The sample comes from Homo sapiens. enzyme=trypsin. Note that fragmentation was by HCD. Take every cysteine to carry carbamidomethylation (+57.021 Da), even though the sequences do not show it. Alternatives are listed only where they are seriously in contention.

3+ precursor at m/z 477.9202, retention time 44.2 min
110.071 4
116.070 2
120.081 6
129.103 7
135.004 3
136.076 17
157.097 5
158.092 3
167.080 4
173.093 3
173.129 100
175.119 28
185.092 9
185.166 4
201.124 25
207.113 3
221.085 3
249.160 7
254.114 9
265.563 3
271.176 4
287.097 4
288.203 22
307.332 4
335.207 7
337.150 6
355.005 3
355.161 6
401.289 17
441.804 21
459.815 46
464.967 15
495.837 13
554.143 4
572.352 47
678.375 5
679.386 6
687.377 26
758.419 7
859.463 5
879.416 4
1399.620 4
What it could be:
1. SLPSSTTADGNILR (99%)
Modifications: none | Precursor error: +1.6 ppm | Intensity explained: 59% | Taxon: Homo sapiens | Precursor neutral mass: 1430.739 Da | Residues whose order the peaks leave open: S1-L2, P3-T6, G10-N11
Peak annotations: {"157.097": "int(PS-CO)", "158.092": "y1-NH3", "167.080": "int(PS-H2O)", "173.093": "int(TA)", "173.129": "a2", "175.119": "y1", "185.092": "int(PS)", "201.124": "b2", "271.176": "y2-NH3", "287.097": "int(DGN)", "288.203": "y2", "401.289": "y3", "572.352": "y5", "687.377": "y6", "758.419": "y7", "859.463": "y8"}